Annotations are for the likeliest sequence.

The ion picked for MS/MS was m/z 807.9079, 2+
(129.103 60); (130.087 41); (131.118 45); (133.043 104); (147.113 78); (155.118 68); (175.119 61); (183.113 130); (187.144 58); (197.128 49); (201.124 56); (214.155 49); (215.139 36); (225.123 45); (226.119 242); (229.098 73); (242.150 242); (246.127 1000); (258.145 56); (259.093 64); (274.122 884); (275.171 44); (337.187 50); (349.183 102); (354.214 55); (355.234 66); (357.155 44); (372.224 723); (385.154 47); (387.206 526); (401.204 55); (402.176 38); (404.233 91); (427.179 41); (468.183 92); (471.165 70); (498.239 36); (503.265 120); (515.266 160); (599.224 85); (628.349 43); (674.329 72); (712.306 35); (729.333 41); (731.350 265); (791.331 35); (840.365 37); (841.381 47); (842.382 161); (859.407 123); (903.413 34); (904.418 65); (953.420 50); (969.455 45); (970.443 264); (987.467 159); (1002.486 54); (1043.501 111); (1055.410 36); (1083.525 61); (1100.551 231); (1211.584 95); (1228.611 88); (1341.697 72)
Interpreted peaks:
  147.11 y1
  275.17 y2
  372.22 y3
  503.27 y4
  674.33 y6
  731.35 y7
  859.41 y8
  987.47 y9
  1100.55 y10
  1228.61 y11
  1341.70 y12
  274.12 b2
  387.21 b3
  515.27 b4
  628.35 b5
  129.10 y1-H2O
  130.09 y1-NH3
  258.15 y2-NH3
  354.21 y3-H2O
  842.38 y8-NH3
  970.44 y9-NH3
  1083.53 y10-NH3
  1211.58 y11-NH3
  498.24 b4-NH3
  133.04 a1
  246.13 a2
  214.16 internal LQ-CO
  226.12 internal PQ
  242.15 internal LQ
  355.23 internal LLQ
Possible sequences: {"C(cam)LLQIQQGGNMPQK": "99%"}
Mods: carbamidomethylation on C1
Chemical formula: C67H115N21O21S2
Theoretical neutral mass: 1613.8018 Da
Precursor error: -0.3 ppm
Matched intensity: 75%
Bond coverage: 11 of 13
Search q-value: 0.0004
Taxon: Spodoptera frugiperda
Measured neutral mass: 1613.801 Da

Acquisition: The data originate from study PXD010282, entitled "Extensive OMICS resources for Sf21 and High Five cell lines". The study covers Spodoptera frugiperda and Trichoplusia ni. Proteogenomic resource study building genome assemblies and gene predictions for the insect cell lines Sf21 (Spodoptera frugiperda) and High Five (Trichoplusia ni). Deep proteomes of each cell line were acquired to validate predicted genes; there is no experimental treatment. Sample details: strain: Sf21; material: cells; extract: tryptic peptides, high pH reversed-phase prefractionated; method: MaxQuant Andromeda peak list, HCD FTMS. Cleaved with trypsin. Fragment peaks have been charge-reduced to 1+ wherever their charge could be determined.